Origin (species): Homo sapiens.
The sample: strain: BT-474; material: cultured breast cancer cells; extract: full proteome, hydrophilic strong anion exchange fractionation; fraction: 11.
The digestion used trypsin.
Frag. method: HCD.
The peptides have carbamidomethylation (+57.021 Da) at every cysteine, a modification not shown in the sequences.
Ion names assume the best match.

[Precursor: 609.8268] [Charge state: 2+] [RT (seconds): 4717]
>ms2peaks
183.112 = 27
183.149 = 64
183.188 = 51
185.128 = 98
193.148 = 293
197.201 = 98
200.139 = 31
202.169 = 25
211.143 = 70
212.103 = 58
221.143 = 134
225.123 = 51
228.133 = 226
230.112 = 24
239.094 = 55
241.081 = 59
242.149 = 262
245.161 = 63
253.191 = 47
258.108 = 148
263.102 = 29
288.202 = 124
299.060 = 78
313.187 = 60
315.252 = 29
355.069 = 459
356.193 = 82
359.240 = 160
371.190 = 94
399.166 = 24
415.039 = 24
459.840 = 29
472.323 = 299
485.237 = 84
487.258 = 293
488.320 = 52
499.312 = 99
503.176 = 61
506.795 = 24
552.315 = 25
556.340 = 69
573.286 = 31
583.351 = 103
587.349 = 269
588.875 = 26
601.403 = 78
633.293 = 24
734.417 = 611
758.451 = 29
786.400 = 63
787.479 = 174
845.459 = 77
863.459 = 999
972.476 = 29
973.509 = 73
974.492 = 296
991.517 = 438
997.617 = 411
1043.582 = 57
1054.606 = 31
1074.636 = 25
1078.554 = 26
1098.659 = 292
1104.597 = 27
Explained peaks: y2 at 288.202 | y3 at 359.240 | y4 at 472.323 | y5 at 587.349 | y6 at 734.417 | y7 at 863.459 | y8 at 991.517 | y9 at 1104.597 | b2 at 228.133 | b3 at 356.193 | b4 at 485.237 | y8-18 at 973.509 | y8-17 at 974.492 | y8-18(2+) at 487.258 | a2 at 200.139 | int(LA) at 185.128 | int(QE-28) at 230.112 | int(LQ) at 242.149 | int(QE) at 258.108 | int(FD) at 263.102 | int(LQE) at 371.190
First choice: [Carbamyl]-ALQEFDLALR (99%)
Modified residues: carbamylation on the N-terminus | Molecular formula: C54H87N15O17 | Calculated monoisotopic mass: 1217.6404 Da | Backbone bonds with an ion: 8 of 9 | From protein: Probable ATP-dependent RNA helicase DDX27 (DDX27, Q96GQ7)